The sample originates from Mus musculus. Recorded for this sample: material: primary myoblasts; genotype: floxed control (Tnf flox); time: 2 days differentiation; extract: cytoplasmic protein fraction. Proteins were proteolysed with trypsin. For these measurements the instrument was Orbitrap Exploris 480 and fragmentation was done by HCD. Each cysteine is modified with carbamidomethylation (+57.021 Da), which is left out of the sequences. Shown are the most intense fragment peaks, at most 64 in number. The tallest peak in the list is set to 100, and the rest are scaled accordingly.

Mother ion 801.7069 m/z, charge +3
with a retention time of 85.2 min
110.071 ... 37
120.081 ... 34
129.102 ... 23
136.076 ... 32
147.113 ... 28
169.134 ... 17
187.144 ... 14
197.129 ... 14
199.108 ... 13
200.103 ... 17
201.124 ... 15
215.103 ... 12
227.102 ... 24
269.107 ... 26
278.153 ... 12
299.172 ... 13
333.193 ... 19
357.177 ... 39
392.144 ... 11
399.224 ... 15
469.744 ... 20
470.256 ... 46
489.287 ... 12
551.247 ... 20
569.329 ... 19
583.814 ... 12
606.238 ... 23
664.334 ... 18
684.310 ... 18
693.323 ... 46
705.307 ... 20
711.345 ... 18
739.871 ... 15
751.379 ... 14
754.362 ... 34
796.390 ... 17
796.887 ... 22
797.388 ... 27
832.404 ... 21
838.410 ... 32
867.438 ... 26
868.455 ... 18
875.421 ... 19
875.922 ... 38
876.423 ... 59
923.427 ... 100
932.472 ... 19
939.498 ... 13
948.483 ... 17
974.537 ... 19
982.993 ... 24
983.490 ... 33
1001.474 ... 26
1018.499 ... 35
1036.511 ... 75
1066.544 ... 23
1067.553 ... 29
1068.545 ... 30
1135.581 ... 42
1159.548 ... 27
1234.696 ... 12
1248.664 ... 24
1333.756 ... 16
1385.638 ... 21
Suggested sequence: VDFEDVIAEPEGTYSFDGVWK, 99%
Modified residues: none
Calculated mass: 2402.0954 Da
Share of listed intensity explained: 24%
Bonds covered: 11 of 20
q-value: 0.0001
Order not shown by the fragments: V1-D2, F3-D5, I7-E9, P10-E11, G12-T13, F16-D17, G18-V19
Fragment annotation: 120.081 immonium F; 129.102 y1-H2O; 136.076 immonium Y; 147.113 y1; 215.103 b2; 333.193 y2; 392.144 int(DFE); 399.224 int(DVIA); 489.287 y4; 606.238 b5; 693.323 y12++; 705.307 b6; 751.379 y6; 838.410 y7; 1001.474 y8; 1159.548 y10; 1385.638 y12